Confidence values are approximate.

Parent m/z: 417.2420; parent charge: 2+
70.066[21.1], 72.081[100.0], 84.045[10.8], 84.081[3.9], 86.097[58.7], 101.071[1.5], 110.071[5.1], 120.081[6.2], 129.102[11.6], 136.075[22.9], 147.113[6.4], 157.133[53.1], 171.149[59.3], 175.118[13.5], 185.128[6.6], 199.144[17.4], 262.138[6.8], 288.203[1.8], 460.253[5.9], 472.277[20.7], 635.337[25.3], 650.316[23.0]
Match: VVYPLDK
Assignment confidence: fairly confident, 95%
Other contenders: n/a
Formula: C40H64N8O11
Calculated monoisotopic mass: 832.4695 Da
Backbone bonds with an ion: 4 of 6
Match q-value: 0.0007
Protein match: Peptidase C39 family protein (PP_2447, Q88K45)
Measured neutral mass: 832.469 Da
Interpreted peaks:
mz,ion
70.066,immonium P
72.081,immonium V
84.081,immonium K-17
86.097,immonium L/I
129.102,y1-18
136.075,immonium Y
147.113,y1
171.149,a2
199.144,b2
262.138,y2
472.277,y4
635.337,y5

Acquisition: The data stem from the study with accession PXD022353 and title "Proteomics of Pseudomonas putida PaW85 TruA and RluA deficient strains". The sample comes from Pseudomonas putida KT2440. Experimental condition: strain: PaW85 (KT2440 isogenic); material: whole cells; genotype: truA deletion; medium: M9 glucose + casamino acids; time: mid-log phase. Proteolysis: trypsin. Note that the instrument was LTQ Orbitrap XL.